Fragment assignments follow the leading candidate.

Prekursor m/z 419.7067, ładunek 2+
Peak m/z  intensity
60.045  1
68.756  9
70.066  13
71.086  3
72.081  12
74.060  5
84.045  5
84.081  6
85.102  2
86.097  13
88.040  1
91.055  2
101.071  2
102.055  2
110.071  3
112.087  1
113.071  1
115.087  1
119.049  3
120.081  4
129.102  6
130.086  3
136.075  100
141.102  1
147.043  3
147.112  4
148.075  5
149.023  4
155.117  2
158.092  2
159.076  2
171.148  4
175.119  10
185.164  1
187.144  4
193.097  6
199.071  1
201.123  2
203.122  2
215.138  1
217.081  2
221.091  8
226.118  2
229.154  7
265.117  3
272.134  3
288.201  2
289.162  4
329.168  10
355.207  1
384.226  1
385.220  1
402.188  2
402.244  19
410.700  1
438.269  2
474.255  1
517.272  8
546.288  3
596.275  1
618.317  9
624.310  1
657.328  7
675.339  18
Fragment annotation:
m/z 175.119: y1
m/z 289.162: y2
m/z 402.244: y3
m/z 517.272: y4
m/z 618.317: y5
m/z 675.339: y6
m/z 221.091: b2
m/z 158.092: y1-NH3
m/z 272.134: y2-NH3
m/z 385.220: y3-NH3
m/z 657.328: y6-H2O
m/z 329.168: y6-H2O++
m/z 193.097: a2
m/z 410.700: p-H2O++
m/z 159.076: internal GT
m/z 199.071: internal TD-H2O
m/z 217.081: internal TD
m/z 74.060: imm. T
m/z 86.097: imm. L/I
m/z 88.040: imm. D
m/z 112.087: imm. R-NH3
m/z 136.075: imm. Y
Peptide: YGTDLNR
Match confidence: very strong
Modifications: none
Theoretical neutral mass: 837.3981 Da
Share of listed intensity explained: 62%
Bonds covered: 6 of 6
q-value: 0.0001
Protein: Sodium/potassium-transporting ATPase subunit alpha-1b isoform X1 (atp1a1b, A0AC58GEZ4)
Protein positions: 56-62
Organism: Danio rerio
Observed mass: 837.399 Da
Residues the ladder does not order: none

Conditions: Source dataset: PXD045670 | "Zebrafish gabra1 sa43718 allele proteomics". Sample: Danio rerio. Digestion protease: trypsin. Measured on Q Exactive.